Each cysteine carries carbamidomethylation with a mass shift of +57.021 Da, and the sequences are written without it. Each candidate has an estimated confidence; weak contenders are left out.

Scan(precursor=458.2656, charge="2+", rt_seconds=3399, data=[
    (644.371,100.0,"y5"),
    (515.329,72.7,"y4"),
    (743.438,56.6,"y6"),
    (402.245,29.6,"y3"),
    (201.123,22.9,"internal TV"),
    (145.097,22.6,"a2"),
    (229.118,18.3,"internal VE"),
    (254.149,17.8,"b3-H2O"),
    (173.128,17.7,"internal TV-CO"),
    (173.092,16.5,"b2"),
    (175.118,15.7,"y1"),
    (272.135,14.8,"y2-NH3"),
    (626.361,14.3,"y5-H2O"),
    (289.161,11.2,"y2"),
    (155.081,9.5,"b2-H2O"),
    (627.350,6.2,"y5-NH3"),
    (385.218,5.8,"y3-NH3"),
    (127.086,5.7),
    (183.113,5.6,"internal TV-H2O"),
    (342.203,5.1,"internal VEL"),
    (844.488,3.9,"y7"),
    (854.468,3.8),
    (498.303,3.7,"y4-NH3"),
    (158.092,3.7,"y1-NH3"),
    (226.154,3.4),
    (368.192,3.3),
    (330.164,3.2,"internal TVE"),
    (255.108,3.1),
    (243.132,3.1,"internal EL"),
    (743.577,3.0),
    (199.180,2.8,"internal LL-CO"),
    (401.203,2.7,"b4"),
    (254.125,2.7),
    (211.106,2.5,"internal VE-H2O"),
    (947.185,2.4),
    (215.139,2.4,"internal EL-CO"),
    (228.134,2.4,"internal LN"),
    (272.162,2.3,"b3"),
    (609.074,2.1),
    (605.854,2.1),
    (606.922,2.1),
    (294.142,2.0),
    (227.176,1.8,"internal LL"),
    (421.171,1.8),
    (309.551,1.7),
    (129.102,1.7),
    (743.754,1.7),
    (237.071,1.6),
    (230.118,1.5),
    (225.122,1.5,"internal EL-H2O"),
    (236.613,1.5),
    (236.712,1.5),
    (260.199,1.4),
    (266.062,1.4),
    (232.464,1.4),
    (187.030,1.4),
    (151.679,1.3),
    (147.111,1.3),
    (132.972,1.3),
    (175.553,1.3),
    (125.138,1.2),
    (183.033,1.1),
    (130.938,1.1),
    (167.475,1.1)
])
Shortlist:
- ATVELLNR (confident)
PTMs: none; Precursor mass error: -2.1 ppm; Matched intensity: 89%; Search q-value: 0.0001; Neutral mass: 914.517 Da; Residues whose order the peaks leave open: none

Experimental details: Enzymatic digestion was performed using trypsin. Precursors were fragmented using HCD; instrument: Q Exactive.